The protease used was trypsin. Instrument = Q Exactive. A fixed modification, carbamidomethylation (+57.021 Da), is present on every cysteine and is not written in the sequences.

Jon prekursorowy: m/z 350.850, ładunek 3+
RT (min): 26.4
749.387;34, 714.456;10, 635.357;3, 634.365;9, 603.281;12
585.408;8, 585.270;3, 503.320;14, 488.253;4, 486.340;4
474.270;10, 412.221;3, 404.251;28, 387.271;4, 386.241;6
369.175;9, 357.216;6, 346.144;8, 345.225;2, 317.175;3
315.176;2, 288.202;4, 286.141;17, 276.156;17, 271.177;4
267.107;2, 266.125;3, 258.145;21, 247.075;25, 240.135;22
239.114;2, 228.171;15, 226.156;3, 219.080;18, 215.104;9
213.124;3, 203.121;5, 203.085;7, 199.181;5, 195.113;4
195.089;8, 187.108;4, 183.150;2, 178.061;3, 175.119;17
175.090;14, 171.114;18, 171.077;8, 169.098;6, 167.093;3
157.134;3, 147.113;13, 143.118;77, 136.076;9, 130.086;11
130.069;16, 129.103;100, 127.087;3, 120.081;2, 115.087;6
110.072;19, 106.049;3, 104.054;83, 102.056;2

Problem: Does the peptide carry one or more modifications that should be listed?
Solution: No modification to report.

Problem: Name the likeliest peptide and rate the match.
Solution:
1. MAVDMVKEK (firm, 99%)

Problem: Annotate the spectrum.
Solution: y1-H2O at 129.103, M immonium at 104.054, y6 at 749.387, y3 at 404.251, y2-H2O at 258.145, y2 at 276.156, int. AVD at 286.141, y2-NH3^2 at 130.069, a2 at 175.090, y4 at 503.320, y1 at 147.113, y1-NH3 at 130.086, y5 at 634.365, int. VDM at 346.144, b2 at 203.085, int. VKE at 357.216, y3-H2O at 386.241, int. MVKE at 488.253, E immonium at 102.056
Another precursor seems to contribute: AAGHEVVVLR [z=3] - y1 at 175.119, y2 at 288.202, y3 at 387.271, y4 at 486.340, y5 at 585.408, y6 at 714.456